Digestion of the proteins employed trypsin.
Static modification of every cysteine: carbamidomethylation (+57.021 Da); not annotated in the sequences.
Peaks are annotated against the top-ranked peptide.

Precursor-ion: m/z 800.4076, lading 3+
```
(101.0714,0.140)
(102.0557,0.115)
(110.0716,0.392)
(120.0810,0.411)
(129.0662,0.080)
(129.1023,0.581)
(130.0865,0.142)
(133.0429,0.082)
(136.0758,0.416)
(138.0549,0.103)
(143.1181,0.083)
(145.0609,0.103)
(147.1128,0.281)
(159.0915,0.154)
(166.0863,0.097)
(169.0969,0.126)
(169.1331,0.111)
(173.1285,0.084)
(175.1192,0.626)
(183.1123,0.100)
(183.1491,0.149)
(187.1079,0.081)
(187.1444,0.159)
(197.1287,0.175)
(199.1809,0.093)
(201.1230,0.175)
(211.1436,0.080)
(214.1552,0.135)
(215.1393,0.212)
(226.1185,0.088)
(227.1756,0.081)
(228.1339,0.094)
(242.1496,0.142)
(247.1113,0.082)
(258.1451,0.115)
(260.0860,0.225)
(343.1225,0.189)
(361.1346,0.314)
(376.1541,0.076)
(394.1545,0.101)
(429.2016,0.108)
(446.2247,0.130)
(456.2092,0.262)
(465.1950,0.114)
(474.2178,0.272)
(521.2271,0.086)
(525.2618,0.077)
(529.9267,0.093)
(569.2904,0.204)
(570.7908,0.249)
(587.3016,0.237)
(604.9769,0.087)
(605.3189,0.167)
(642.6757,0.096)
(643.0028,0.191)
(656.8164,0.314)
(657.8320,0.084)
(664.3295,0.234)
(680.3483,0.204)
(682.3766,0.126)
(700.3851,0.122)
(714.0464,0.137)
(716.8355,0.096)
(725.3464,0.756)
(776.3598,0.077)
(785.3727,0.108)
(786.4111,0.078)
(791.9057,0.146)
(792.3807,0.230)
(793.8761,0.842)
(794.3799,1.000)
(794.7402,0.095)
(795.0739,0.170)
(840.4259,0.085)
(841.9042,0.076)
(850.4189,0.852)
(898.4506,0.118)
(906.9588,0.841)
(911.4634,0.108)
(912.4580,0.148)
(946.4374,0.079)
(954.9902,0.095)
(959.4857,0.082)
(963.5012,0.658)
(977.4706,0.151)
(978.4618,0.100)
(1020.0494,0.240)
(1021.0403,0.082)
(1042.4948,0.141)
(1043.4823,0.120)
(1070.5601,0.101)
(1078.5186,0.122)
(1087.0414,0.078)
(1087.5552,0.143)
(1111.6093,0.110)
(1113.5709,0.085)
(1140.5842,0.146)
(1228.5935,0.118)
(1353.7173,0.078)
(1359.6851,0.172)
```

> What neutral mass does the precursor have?
It comes to 2398.201 Da, via (m/z − 1.00728) × 3.

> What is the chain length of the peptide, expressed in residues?
21 residues.

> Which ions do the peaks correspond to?
ion	m/z
y13++ isotope	794.3799
y14++	850.4189
y13++	793.8761
y15++	906.9588
y12++	725.3464
y16++	963.5012
y1+	175.1192
imm(F)	120.0810
imm(H)	110.0716
b4+	361.1346
y11++	656.8164
b5+	474.2178
b5-H2O+	456.2092
y9++	570.7908
y17++	1020.0494
b6+	587.3016
b3+	260.0860
int. TL	215.1393
b6-H2O+	569.2904
b4-H2O+	343.1225
int. TL-H2O	197.1287
prec-NH3+++ isotope	795.0739
int. TL-CO	187.1444
y9+	1140.5842
y18+++	714.0464
a5+	446.2247
b7-H2O+	682.3766
b7+	700.3851
y15-NH3++	898.4506
imm(E)	102.0557
b2+	145.0609
y18++	1070.5601
y12-NH3++	716.8355
prec-NH3+++	794.7402
y16-NH3++	954.9902
int. LL-CO	199.1809
int. LL	227.1756
y14-NH3++	841.9042

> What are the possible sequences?
SGDTLLLLHHGDFSAEEVFRR
Certainty: confident